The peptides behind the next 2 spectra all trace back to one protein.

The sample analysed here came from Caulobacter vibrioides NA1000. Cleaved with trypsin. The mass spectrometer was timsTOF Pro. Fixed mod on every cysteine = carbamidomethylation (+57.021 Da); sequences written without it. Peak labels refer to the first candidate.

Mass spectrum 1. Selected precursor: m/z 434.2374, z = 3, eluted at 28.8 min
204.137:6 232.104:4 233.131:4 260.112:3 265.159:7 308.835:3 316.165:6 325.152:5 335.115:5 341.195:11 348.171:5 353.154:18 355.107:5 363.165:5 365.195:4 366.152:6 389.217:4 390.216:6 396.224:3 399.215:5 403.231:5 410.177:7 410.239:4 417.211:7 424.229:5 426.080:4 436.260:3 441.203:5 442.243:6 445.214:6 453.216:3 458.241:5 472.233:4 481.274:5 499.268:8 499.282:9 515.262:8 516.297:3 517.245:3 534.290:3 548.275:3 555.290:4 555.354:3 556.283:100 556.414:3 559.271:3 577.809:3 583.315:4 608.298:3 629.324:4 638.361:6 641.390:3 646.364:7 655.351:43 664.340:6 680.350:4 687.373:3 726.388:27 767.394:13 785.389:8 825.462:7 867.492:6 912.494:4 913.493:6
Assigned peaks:
y6 556.283
y7 655.351
y8 726.388
y3 341.195
y5 499.268
y9 825.462
b6 646.364
y4 442.243
y2 204.137
b4-H2O 458.241
y4-H2O 424.229
internal QFS 363.165
b6-NH3 629.324
b3 389.217
y10 912.494
b12^2+ 577.809
Call: LQFSVAVGGTHGK
Reliability: 99%

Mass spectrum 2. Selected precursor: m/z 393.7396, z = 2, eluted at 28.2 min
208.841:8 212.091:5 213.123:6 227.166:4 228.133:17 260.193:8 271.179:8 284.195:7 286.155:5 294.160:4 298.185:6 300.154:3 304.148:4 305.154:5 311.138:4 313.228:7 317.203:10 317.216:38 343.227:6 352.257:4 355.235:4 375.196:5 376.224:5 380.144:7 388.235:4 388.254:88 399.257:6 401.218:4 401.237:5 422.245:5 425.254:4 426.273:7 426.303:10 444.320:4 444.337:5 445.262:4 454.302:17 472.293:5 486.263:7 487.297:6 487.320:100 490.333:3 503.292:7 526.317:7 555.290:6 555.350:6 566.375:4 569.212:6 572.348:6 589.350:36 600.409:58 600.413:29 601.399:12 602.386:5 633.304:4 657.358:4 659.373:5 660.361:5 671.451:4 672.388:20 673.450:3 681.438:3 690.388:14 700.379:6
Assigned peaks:
y5 487.320
y4 388.254
y6 600.409
y3 317.216
internal VAG 228.133
y2 260.193
internal ALV 284.195
internal ALVA 355.235
y7 671.451
b3 300.154
Call: DALVAGLK
Reliability: 99%

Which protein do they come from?
UDP-N-acetylmuramate--L-alanine ligase (murC, B8H086).

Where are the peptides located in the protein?
LQFSVAVGGTHGK (111-123), DALVAGLK (412-419).

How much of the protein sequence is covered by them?
That is 21 of 473 residues, so 4%.